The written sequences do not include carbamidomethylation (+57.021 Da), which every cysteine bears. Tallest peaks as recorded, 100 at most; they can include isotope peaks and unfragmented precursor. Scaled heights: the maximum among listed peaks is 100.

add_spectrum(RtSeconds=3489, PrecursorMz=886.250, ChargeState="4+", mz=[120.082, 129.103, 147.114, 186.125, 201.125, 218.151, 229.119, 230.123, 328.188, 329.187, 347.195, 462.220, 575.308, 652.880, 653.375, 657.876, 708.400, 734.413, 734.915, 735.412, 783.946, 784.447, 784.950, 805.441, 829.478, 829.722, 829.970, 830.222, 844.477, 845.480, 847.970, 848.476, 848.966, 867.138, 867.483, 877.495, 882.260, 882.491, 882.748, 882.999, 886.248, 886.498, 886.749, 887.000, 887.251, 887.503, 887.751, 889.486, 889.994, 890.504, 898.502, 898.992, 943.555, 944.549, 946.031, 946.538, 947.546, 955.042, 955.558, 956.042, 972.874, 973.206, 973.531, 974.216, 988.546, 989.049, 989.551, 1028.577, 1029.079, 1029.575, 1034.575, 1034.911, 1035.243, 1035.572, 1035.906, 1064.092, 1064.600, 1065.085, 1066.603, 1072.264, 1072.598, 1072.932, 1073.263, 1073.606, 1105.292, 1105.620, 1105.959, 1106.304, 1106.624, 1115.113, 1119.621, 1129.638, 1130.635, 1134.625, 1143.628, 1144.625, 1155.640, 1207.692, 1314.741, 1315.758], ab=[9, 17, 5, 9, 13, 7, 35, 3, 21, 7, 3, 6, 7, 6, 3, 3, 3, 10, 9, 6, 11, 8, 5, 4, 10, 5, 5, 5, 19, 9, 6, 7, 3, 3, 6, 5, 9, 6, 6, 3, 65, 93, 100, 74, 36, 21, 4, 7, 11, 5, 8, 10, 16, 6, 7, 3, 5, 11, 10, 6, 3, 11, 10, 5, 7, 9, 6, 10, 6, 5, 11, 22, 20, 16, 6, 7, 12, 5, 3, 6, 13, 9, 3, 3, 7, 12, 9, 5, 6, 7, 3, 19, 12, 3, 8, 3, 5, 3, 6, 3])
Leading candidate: VEVIGKGHRGTVAYVGATLFATGKWVGVILDEAK
Confidence: 99%
Chemical formula: C163H261N43O45 | Monoisotopic mass: 3540.9457 Da | Bond coverage: 22 of 33 | Protein: Dynactin subunit 1 (DCTN1, Q14203) | Location: 33-66 | Protein's organism: Homo sapiens
Annotated peaks: 120.082 is immonium F; 129.103 is y1-H2O; 147.114 is y1; 186.125 is internal GK; 201.125 is a2; 218.151 is y2; 229.119 is b2; 230.123 is b2 iso1; 328.188 is b3; 329.187 is y3-H2O; 347.195 is y3; 462.220 is y4; 575.308 is y5; 652.880 is b13²⁺; 657.876 is y12²⁺; 708.400 is y13²⁺; 734.413 is b14²⁺; 734.915 is b14²⁺ iso1; 735.412 is b14²⁺ iso2; 783.946 is b15²⁺; 784.447 is b15²⁺ iso1; 784.950 is b15²⁺ iso2; 844.477 is y8; 845.480 is y8 iso1; 847.970 is b17²⁺; 848.476 is b17²⁺ iso1; 867.138 is b25³⁺; 886.248 is prec⁴⁺; 886.498 is prec⁴⁺ iso1; 886.749 is prec⁴⁺ iso2; 887.000 is prec⁴⁺ iso3; 889.486 is b18-H2O²⁺; 889.994 is b18-NH3²⁺; 890.504 is b18-NH3²⁺ iso1; 898.502 is b18²⁺; 943.555 is y9; 946.031 is b19-H2O²⁺; 946.538 is b19-H2O²⁺ iso1; 955.042 is b19²⁺; 972.874 is y28³⁺; 988.546 is y19²⁺; 989.049 is y19²⁺ iso1; 989.551 is y19²⁺ iso2; 1028.577 is b20²⁺; 1029.079 is b20²⁺ iso1; 1029.575 is b20²⁺ iso2; 1034.575 is y30³⁺; 1034.911 is y30³⁺ iso1; 1035.243 is y30³⁺ iso2; 1035.572 is y30³⁺ iso3; 1064.092 is b21²⁺; 1064.600 is b21²⁺ iso1; 1072.264 is y31³⁺; 1072.598 is y31³⁺ iso1; 1072.932 is y31³⁺ iso2; 1073.263 is y31³⁺ iso3; 1105.292 is y32³⁺; 1105.620 is y32³⁺ iso1; 1105.959 is y32³⁺ iso2; 1119.621 is y21²⁺; 1129.638 is y10; 1130.635 is y10 iso1; 1134.625 is b11; 1314.741 is y12

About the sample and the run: Biological source: Homo sapiens. Digestion was done with trypsin. The method of fragmentation was HCD.